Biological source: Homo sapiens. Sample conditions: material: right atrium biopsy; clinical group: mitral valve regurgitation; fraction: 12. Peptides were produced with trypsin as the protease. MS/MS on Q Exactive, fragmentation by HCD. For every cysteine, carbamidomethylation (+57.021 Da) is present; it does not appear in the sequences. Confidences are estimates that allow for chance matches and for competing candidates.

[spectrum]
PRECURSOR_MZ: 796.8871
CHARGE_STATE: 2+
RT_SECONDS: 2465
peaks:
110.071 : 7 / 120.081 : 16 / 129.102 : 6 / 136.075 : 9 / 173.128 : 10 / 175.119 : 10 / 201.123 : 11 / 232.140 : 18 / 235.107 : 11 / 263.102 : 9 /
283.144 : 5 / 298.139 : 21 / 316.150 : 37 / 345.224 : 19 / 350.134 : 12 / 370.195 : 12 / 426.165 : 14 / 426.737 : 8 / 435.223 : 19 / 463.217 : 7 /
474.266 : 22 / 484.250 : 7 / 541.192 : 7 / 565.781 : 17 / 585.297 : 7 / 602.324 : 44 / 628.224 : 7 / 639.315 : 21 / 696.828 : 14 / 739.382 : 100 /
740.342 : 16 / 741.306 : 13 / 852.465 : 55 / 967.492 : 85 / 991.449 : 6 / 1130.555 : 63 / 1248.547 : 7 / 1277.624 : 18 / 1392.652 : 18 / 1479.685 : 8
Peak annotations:
- imm. H, 110.071
- imm. F, 120.081
- imm. Y, 136.075
- a2, 173.128
- y1, 175.119
- b2, 201.123
- y2, 232.140
- int(DF-CO), 235.107
- int(DF), 263.102
- b3-H2O, 298.139
- b3, 316.150
- y3, 345.224
- int(SDF), 350.134
- y6^2, 370.195
- int(DFY), 426.165
- y7^2, 426.737
- a4, 435.223
- b4, 463.217
- y4, 474.266
- y8^2, 484.250
- int(DFYD), 541.192
- y9^2, 565.781
- y5-NH3, 585.297
- y5, 602.324
- y10^2, 639.315
- y11^2, 696.828
- y6, 739.382
- y12^2, 740.342
- b6, 741.306
- y7, 852.465
- y8, 967.492
- b8, 991.449
- y9, 1130.555
- b10, 1248.547
- y10, 1277.624
- y11, 1392.652
- y12, 1479.685
Match: LSDFYDIHQEIGR, 99%
Modified residues: none
Molecular formula: C71H105N19O23
Monoisotopic mass: 1591.7631 Da
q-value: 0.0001
Taxon: Homo sapiens
Residues the ladder does not order: none